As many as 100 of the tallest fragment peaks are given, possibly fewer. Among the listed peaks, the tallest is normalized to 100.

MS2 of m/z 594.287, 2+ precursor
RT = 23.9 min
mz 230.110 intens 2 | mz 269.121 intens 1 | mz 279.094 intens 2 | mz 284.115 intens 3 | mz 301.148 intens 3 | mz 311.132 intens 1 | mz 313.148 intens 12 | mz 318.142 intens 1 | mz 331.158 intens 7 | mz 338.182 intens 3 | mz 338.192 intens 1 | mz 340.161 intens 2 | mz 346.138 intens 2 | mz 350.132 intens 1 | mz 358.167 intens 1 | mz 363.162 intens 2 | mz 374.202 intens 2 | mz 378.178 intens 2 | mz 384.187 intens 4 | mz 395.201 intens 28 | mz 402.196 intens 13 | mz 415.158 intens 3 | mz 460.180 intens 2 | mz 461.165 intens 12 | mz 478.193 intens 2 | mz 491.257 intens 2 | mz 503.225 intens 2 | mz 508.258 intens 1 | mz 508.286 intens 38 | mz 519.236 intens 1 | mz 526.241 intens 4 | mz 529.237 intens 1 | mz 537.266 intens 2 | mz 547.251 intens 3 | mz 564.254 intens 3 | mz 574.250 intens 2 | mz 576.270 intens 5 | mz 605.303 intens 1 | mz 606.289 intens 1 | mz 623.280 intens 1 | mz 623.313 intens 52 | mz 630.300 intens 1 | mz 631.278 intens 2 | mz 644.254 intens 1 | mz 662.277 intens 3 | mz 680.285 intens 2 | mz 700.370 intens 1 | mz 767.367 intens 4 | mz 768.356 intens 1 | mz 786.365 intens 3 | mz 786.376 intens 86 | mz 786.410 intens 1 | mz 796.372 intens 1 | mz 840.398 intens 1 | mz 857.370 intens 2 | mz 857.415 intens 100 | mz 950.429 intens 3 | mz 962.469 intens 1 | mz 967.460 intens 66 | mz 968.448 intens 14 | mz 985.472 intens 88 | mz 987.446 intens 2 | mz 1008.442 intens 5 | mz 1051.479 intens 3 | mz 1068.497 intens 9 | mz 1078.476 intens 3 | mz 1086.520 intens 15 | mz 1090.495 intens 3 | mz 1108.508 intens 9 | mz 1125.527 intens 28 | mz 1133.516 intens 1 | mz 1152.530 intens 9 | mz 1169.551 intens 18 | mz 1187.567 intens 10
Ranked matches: {"TTQAYDLGYR": "very high, 99%"}
Modified residues: none
Molecular formula: C52H78N14O18
Share of listed intensity explained: 78%
Bond coverage: 8 of 9
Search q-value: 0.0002
Species: Caulobacter vibrioides
Neutral mass: 1186.559 Da
Specificity: one end was not made by the enzyme
Order not fixed by the main ion series: Y9-R10
Fragment ions: [(279.094, "internal YD"), (301.148, "internal TQA"), (313.148, "b3-H2O"), (331.158, "b3"), (338.182, "y2"), (350.132, "internal AYD"), (363.162, "internal QAY"), (374.202, "a4"), (378.178, "y3-NH3"), (384.187, "b4-H2O"), (395.201, "y3"), (402.196, "b4"), (478.193, "internal QAYD"), (491.257, "y4-NH3"), (508.286, "y4"), (547.251, "b5-H2O"), (605.303, "y5-H2O"), (606.289, "y5-NH3"), (623.313, "y5"), (662.277, "b6-H2O"), (680.285, "b6"), (786.376, "y6"), (857.415, "y7"), (967.460, "y8-H2O"), (968.448, "y8-NH3"), (985.472, "y8"), (1068.497, "y9-H2O"), (1086.520, "y9"), (1187.567, "p")]

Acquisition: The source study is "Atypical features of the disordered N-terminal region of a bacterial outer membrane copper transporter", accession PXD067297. Sampled organism(s): Caulobacter vibrioides NA1000. Sample conditions: strain: NA1000; medium: PYE. Proteins were digested with trypsin. Mass spectrometer: timsTOF Pro.